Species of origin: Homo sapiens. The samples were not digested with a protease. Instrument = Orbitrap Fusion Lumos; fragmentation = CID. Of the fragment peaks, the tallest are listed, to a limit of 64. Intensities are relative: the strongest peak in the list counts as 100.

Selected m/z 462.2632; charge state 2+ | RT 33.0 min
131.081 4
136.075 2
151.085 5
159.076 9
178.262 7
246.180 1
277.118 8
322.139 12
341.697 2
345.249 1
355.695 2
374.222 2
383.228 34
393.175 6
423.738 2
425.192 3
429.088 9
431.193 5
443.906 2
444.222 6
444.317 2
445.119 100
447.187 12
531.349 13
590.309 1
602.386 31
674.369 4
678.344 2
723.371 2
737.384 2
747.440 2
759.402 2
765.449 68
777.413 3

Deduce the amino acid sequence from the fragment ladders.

The precursor appears at m/z 462.2632 with charge 2+; its neutral mass is 922.512 Da.

Series: y; read from: C-terminus; start: water plus a proton (19.018):
y2 246.180: +227.162 = a gap, perhaps K + V
y3 345.249: +99.069 = V
y4 444.317: +99.068 = V
y5 531.349: +87.032 = S
y6 602.386: +71.037 = A
y7 765.449: +163.063 = Y
MH+ minus the last y ion: 158.07 = a gap, perhaps A + S, or G + T

The b series goes from the N-terminus, and its starting value is a proton (1.007):
b2 159.076: +158.069 = a gap, perhaps A + S, or G + T
b3 322.139: +163.063 = Y
b4 393.175: +71.036 = A
b ion 678.344: +285.169 = an open gap
b ion 777.413: +99.069 = V
Gap from the last b ion to MH+ - H2O: 128.10 = K

The steps fix [158.069 Da]YASVVVK, where a mass stands for residues that they leave open.

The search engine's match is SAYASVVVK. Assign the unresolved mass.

SA accounts for the 158.069 gap (calc. 158.069).
Calculated mass 922.512 Da; observed 922.512 Da.

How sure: firm, 99%
Identified fragments: 765.45: y7, 383.23: y7^2+, 602.39: y6, 531.35: y5, 322.14: b3, 159.08: b2, 393.18: b4, 131.08: a2, 777.41: b8, 136.08: Imm-Y, 759.40: b8-H2O, 444.32: y4, 374.22: y7-H2O^2+, 747.44: y7-H2O, 678.34: b7, 246.18: y2, 345.25: y3